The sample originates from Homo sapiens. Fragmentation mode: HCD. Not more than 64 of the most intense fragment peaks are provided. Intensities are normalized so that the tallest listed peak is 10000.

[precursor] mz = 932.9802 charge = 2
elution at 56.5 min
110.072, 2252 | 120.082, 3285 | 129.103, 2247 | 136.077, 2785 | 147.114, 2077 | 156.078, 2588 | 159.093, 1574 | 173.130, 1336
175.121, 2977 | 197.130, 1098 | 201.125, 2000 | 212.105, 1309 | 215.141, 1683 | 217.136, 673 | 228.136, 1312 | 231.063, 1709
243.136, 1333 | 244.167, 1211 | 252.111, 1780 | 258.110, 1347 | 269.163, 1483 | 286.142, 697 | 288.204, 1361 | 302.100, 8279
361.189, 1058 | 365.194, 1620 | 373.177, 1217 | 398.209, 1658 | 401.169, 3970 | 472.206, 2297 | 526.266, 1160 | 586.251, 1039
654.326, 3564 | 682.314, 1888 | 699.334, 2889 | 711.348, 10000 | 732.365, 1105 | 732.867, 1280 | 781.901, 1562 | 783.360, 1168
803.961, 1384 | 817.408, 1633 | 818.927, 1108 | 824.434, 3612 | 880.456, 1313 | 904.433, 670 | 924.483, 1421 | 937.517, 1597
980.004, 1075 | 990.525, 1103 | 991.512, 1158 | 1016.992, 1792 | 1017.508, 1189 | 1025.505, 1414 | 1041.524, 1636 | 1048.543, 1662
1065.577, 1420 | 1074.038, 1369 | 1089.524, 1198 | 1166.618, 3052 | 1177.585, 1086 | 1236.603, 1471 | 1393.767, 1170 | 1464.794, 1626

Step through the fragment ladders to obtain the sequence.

Precursor at m/z 932.9802 and 2+, hence neutral mass 1863.946 Da.

y ions read from the C-terminal end; the starting point is water plus a proton (19.018):
y1 156.078: +137.060 = H
y2 269.163: +113.085 = L/I
y3 398.209: +129.046 = E
y4 526.266: +128.057 = Q
y ion 654.326: +128.060 = maybe Q, or A + G; order not shown
y ion 711.348: +57.022 = G
y ion 824.434: +113.086 = L/I
y ion 937.517: +113.083 = L/I
y ion 1065.577: +128.060 = Q
y ion 1166.618: +101.041 = T
y ion 1464.794: +298.176 = an open gap
Step from the final y ion to the whole peptide (MH+): 400.16 = an open gap

Starting from a proton (1.007), the b series reads from the N-terminus:
b2 231.063: +230.056 = a gap consistent with D + D
b3 302.100: +71.037 = A
b4 401.169: +99.069 = V
b5 472.206: +71.037 = A
b6 586.251: +114.045 = N
b7 699.334: +113.083 = L/I
b ion 1041.524: +342.190 = maybe R + W; order not shown

That gives (230.056 Da)AVANLTQLLG(128.060 Da)QELH; these steps do not settle the rest. L is written for L/I.

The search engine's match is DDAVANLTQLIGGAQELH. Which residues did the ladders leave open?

DD accounts for the 230.056 gap (calc. 230.054).
GA accounts for the 128.060 gap (calc. 128.059).
Total: 1863.933 Da calculated, 1863.946 Da from the precursor.

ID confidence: 99%
Matched peaks:
110.072 → immonium H
156.078 → y(1)
197.130 → internal-LT-H2O
215.141 → internal-LT
228.136 → internal-NL
231.063 → b(2)
243.136 → internal-EL
258.110 → internal-QE
269.163 → y(2)
286.142 → internal-DAV
302.100 → b(3)
373.177 → a(4)
398.209 → y(3)
401.169 → b(4)
472.206 → b(5)
526.266 → y(4)
586.251 → b(6)
654.326 → y(6)
682.314 → b(7)-NH3
699.334 → b(7)
711.348 → y(7)
783.360 → b(8)-NH3
824.434 → y(8)
937.517 → y(9)
1041.524 → b(10)
1048.543 → y(10)-NH3
1065.577 → y(10)
1166.618 → y(11)
1393.767 → y(13)
1464.794 → y(14)